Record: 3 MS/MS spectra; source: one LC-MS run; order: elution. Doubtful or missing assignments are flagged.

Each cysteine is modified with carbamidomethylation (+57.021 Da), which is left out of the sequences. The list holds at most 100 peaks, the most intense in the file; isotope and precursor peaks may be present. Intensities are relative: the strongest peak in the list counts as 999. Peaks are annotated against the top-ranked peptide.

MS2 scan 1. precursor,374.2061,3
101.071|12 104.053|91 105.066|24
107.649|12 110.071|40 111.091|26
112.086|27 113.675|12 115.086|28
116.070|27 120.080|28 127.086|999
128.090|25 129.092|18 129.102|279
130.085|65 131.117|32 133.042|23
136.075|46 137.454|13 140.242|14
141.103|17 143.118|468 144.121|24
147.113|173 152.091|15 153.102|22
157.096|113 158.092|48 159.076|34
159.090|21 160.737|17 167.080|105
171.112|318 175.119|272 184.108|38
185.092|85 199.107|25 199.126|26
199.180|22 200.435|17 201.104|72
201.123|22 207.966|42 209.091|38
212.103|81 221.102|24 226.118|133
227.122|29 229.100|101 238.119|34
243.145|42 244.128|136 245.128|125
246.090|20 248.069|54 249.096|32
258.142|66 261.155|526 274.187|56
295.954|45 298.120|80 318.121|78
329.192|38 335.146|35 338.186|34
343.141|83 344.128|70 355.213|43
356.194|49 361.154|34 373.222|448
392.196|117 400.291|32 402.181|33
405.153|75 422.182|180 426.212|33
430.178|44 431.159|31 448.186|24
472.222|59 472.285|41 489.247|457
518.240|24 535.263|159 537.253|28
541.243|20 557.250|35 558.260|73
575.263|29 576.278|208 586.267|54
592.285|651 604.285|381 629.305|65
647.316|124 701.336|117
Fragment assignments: no ion series assigned
Candidate peptides: not identified

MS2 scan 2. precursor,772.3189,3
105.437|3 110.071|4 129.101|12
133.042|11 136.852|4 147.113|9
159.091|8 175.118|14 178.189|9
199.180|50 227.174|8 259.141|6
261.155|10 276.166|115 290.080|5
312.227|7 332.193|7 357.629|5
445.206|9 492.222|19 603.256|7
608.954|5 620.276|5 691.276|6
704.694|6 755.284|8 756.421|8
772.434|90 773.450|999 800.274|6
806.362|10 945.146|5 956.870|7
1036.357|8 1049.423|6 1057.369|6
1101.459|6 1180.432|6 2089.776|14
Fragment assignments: a2 at 199.180, y4 at 492.222, y1-H2O at 129.101, C(cam) immonium at 133.042, y6 at 806.362, y2 at 261.155, y1 at 147.113, W immonium at 159.091, b12(2+) at 755.284, b2 at 227.174, y3 at 332.193, y5-NH3 at 603.256, y5 at 620.276, H immonium at 110.071
Candidate peptides:
1. LLCENHHCDSNEWQCANK, fairly confident

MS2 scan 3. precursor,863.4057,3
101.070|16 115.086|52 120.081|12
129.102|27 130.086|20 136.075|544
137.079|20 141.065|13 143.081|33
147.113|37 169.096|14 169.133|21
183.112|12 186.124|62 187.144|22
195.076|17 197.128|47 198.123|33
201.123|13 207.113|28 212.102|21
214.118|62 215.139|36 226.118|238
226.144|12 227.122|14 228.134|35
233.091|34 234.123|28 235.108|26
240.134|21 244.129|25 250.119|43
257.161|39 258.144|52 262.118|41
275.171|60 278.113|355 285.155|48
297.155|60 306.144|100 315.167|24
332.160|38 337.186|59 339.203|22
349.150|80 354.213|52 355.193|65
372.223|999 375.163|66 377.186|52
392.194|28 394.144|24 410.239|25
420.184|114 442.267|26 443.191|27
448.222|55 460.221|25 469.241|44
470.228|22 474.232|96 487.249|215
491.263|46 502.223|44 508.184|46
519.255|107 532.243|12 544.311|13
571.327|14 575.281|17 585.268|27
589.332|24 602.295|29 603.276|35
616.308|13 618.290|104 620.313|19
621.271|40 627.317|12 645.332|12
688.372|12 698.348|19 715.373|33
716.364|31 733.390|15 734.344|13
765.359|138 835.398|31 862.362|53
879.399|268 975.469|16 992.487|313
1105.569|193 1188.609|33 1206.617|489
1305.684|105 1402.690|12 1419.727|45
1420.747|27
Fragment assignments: no ion series assigned
Candidate peptides: unknown

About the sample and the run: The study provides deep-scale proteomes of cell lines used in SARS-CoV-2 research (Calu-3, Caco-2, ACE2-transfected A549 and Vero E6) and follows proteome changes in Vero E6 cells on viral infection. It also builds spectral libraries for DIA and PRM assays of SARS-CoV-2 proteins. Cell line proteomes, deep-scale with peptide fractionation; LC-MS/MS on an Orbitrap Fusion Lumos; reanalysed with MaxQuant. Proteolysis was carried out with trypsin. Which instrument? Orbitrap Fusion Lumos.